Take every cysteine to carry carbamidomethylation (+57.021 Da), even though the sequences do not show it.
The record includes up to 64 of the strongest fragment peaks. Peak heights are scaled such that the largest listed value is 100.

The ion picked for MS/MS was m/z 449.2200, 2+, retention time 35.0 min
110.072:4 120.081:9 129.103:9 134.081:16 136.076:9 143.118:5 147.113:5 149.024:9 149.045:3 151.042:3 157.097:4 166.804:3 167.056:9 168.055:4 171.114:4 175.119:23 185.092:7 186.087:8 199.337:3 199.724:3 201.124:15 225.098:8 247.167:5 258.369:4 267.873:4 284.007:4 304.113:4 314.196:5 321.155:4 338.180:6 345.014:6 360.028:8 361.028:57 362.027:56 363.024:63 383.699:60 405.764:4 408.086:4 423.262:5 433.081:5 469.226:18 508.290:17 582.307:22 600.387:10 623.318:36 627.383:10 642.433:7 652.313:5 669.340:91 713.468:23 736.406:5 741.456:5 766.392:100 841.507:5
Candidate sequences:
1. MPSLMYR 99%
PTMs: none
Formula: C39H64N10O10S2
Calculated mass: 896.4248 Da
Mass error: +0.7 ppm
Explained intensity: 44%
Bonds covered: 6 of 6
Species: Homo sapiens
Observed mass: 896.425 Da
Explained peaks: 136.076 (imm(Y)), 157.097 (internal PS-CO), 175.119 (y1), 185.092 (internal PS), 201.124 (internal SL), 321.155 (y2-NH3), 338.180 (y2), 383.699 (y6 2+), 469.226 (y3), 582.307 (y4), 652.313 (y5-NH3), 669.340 (y5), 766.392 (y6)

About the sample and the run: The sample was taken from Homo sapiens. Fragmentation mode: HCD.